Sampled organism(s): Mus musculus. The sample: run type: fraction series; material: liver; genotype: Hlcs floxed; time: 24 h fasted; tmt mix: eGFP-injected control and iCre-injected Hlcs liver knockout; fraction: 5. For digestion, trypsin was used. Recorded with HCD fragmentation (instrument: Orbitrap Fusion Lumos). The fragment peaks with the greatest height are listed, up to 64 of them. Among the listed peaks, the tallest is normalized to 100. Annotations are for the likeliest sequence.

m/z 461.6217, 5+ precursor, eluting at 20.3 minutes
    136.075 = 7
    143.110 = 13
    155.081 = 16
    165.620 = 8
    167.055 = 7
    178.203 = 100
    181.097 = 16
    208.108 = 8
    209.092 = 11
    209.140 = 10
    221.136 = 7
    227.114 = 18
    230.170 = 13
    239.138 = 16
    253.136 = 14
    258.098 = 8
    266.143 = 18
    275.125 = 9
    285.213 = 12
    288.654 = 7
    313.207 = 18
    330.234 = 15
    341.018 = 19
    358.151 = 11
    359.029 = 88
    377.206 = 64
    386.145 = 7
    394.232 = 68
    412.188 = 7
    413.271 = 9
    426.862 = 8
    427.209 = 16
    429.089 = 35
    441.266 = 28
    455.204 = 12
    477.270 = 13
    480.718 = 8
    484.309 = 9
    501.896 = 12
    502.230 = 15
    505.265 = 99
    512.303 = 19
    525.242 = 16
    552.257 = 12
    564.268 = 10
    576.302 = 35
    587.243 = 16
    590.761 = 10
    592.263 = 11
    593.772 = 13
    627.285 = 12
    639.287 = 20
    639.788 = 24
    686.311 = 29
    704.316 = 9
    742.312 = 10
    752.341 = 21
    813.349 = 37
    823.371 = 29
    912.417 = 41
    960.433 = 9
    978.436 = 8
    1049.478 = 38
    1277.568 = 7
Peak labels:
mz,ion
136.08,imm. Y
227.11,y2
230.17,tag ion
358.15,GYH internal
377.21,b1
441.27,b2-64
455.20,PGYH internal
477.27,a2
501.90,y13^3
502.23,y13^3 13C
505.27,b2
512.30,b3-64
525.24,y9^2
552.26,PPGYH internal
576.30,b3
592.26,PGYHH internal
593.77,y10^2
627.29,y5
742.31,y6
752.34,y13^2
813.35,y7
912.42,y8
1049.48,y9
Interpretation: (+229.16)-M(+15.99)QAQPPGYHHVADREDHA (99%)
Mods: a TMT 6/10/11-plex tag on the N-terminus and oxidation on M1 | Chemical formula: C95[13C]4H147N30[15N]O31S | Explained intensity: 42% | Bonds covered: 11 of 17 | Taxon: Mus musculus | Stretches of unproven order: Q4-P5, P6-Y8, R14-D16, H17-A18